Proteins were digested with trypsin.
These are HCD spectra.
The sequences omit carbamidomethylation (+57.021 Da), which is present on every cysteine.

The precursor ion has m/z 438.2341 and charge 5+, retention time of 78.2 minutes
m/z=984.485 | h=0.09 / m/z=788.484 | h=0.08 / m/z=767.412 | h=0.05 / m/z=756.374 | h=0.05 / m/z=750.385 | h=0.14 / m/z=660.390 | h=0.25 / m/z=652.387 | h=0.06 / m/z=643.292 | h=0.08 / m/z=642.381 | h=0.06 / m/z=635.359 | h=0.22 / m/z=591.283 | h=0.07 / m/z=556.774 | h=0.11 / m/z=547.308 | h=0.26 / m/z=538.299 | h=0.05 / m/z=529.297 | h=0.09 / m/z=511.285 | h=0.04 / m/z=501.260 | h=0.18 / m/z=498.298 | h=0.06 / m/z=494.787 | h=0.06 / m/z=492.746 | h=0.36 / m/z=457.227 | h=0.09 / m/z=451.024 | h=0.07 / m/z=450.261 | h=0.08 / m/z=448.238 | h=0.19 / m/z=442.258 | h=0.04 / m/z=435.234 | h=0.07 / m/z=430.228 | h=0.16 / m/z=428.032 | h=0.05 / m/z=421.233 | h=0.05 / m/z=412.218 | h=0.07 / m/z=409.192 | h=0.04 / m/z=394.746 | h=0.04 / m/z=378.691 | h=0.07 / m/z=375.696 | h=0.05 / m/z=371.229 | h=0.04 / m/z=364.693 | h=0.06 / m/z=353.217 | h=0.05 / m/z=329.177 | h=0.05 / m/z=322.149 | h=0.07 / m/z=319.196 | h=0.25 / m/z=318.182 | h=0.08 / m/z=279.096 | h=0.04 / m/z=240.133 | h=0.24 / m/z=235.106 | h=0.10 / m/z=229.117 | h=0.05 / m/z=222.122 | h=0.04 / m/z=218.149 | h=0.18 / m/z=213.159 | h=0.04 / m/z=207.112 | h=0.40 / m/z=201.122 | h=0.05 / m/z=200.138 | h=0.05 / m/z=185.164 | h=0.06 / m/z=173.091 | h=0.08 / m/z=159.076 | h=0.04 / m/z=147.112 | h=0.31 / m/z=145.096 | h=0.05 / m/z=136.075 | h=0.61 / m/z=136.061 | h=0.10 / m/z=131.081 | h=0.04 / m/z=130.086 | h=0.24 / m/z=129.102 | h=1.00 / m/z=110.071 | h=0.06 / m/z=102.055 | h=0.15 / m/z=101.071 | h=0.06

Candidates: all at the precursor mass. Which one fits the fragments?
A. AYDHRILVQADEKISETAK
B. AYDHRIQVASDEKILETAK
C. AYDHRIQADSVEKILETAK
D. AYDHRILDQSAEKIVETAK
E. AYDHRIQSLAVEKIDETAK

Result: D, AYDHRILDQSAEKIVETAK. The number of matched b and y ions is 10 for A, 10 for B, 10 for C, 19 for D and 10 for E.

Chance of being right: 99%
Peaks accounted for:
ion	m/z
Imm-Q	101.07
Imm-E	102.06
Imm-H	110.07
y1-H2O	129.10
y1-NH3	130.09
int SA-CO	131.08
Imm-Y	136.08
int TA-CO	145.10
y1	147.11
int SA	159.08
int TA	173.09
int IV-CO	185.16
y2-H2O	200.14
y2-NH3	201.12
a2	207.11
int IV	213.16
y2	218.15
int LD	229.12
b2	235.11
int YD	279.10
y3	319.20
b5++	322.15
int EKI-H2O	353.22
int EKI	371.23
b6++	378.69
y7++	394.75
int DHR	409.19
y4-H2O	430.23
b7++	435.23
y4	448.24
y8-H2O++	450.26
b8++	492.75
y9++	494.79
int RILD	498.30
y5-H2O	529.30
y10++	538.30
y5	547.31
b9++	556.77
b10-H2O++	591.28
y6-H2O	642.38
b5	643.29
y6	660.39
b6	756.37
y7	788.48
b8	984.49